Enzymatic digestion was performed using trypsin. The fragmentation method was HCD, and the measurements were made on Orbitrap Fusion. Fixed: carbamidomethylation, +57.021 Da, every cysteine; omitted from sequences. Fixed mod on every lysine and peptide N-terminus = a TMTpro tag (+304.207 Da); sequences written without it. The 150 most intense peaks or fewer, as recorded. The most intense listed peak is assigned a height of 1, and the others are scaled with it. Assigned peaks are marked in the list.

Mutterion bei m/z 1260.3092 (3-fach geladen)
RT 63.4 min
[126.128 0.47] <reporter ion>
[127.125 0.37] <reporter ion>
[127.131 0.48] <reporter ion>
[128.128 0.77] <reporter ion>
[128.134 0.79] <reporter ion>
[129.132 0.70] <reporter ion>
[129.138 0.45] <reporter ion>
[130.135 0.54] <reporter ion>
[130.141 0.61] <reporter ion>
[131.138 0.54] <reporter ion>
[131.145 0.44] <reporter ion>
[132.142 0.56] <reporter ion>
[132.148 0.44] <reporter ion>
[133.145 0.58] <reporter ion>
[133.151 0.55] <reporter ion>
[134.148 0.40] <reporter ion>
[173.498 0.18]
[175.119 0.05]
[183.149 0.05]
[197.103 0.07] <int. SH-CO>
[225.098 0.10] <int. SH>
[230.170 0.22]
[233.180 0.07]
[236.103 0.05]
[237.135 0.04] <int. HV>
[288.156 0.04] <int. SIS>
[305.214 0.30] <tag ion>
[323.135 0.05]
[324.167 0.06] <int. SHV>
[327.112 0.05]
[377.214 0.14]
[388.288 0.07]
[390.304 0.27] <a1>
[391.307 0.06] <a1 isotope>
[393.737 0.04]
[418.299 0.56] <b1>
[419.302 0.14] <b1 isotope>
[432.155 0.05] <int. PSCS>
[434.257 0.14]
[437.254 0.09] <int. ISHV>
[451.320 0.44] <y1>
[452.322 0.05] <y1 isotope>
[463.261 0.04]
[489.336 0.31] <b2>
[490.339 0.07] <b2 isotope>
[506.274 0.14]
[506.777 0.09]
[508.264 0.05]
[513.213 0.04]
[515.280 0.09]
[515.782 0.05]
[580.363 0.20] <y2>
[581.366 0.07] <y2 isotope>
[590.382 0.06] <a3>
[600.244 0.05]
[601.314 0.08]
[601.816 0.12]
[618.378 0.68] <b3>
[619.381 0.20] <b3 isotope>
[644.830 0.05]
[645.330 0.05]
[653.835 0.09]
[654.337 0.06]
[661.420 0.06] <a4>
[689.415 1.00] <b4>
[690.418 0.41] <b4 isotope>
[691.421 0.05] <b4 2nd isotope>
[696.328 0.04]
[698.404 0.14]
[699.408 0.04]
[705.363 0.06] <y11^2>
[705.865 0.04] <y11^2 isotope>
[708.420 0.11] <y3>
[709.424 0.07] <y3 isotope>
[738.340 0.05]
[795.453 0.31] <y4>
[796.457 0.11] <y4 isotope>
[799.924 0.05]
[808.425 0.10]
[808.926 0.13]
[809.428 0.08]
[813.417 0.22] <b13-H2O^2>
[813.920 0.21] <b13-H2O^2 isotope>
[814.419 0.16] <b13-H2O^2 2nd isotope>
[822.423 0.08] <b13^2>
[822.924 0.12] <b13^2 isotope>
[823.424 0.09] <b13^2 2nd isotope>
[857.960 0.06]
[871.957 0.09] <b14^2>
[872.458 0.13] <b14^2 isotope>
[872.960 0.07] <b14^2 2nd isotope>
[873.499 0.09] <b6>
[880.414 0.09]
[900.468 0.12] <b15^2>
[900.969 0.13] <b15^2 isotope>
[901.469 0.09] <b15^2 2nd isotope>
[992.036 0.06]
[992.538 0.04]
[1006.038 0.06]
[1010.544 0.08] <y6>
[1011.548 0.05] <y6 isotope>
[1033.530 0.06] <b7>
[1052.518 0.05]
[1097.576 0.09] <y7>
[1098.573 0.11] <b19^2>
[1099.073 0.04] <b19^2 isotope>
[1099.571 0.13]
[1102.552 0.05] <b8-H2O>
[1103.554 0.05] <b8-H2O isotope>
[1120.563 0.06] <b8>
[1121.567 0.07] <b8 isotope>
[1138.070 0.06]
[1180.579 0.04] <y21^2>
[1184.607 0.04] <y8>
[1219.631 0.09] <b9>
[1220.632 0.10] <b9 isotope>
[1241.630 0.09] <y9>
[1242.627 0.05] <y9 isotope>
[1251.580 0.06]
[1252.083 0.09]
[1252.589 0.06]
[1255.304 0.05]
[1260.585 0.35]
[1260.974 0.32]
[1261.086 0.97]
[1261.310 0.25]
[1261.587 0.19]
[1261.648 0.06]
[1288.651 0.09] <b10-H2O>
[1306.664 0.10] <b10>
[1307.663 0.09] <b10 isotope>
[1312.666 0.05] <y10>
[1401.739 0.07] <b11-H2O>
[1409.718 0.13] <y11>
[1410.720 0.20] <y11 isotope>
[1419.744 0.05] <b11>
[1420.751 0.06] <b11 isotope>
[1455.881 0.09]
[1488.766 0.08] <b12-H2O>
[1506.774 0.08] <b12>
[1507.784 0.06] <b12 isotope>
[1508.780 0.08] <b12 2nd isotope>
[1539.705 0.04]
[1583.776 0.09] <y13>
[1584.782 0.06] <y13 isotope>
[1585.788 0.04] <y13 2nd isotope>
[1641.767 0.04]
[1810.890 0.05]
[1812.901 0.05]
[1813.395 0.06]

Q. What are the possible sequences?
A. LAEAPSCSVSISHVGPIADSSPAGSSSQSQEK
Confidence: 0.99
Probable co-eluting peptide: ESGCAATGETEAAAAAAFGDTTR, charge 2, m/z 1260.08; its peaks: y1 175.119, y3 377.214, y6 696.328, b4 738.340, b6 880.414